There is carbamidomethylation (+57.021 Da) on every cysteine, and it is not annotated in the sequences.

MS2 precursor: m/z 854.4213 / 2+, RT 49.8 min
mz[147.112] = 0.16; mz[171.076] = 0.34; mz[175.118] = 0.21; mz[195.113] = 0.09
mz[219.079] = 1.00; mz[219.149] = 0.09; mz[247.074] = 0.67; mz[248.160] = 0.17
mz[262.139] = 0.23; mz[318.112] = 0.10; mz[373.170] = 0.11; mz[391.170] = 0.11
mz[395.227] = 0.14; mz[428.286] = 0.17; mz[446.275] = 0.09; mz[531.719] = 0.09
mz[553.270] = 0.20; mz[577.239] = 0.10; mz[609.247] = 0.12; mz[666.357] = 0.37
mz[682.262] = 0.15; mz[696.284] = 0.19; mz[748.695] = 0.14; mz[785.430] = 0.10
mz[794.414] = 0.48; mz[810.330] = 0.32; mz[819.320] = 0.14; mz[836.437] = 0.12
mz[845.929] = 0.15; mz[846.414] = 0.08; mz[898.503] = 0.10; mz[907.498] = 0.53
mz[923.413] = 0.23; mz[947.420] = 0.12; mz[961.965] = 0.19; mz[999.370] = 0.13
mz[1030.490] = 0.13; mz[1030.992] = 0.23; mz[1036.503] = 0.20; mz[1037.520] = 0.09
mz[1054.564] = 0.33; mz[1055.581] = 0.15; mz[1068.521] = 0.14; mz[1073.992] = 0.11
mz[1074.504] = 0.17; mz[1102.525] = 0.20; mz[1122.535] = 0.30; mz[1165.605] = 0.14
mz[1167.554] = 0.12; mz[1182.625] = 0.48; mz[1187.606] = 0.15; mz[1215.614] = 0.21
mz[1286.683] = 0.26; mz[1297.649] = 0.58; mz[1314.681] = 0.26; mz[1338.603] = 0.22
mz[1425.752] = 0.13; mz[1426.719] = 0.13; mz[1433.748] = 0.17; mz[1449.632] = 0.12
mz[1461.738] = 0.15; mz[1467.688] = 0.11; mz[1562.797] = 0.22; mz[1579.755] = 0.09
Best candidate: KLQGNMLLNSSMEDK
Reliability: 99%
Modifications: none; Calculated monoisotopic mass: 1706.8331 Da; Precursor mass error: -3.0 ppm; Intensity explained: 17%; Cleavages seen: 10 of 14; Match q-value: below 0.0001; From protein: Ermin (ERMN, Q8TAM6); Protein positions: 63-77; Protein's organism: Homo sapiens; Measured neutral mass: 1706.828 Da
Assigned peaks: 147.112 -> y1 +K | 262.139 -> y2 +D | 609.247 -> y5 +SME | 696.284 -> y6 +S | 810.330 -> y7 +N | 923.413 -> y8 +L | 1036.503 -> y9 +L | 1167.554 -> y10 +M | 1338.603 -> y12 +GN | 1579.755 -> y14 +LQ | 785.430 -> b7 | 898.503 -> b8 +L | 373.170 -> y3-H2O | 1449.632 -> y13-NH3
Further peaks fit a co-eluting peptide: DMAPSHCAEHKDQFLQLSQYR, charge 3, m/z 854.39; its peaks: 175.118 -> y1 | 247.074 -> b2 | 318.112 -> b3 | 553.270 -> y4 | 666.357 -> y5 | 794.414 -> y6 | 907.498 -> y7 | 999.370 -> b9 | 1054.564 -> y8 | 1182.625 -> y9 | 1297.649 -> y10 | 1425.752 -> y11 | 1562.797 -> y12

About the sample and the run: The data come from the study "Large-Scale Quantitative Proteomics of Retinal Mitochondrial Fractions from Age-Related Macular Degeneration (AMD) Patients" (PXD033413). Sample origin: Homo sapiens. Recorded for this sample: material: retinal pigment epithelium, organelle-enriched fraction; clinical group: early AMD (Minnesota Grading System stage 2). Digestion: trypsin. Mass spectrometer used: Orbitrap Fusion Lumos.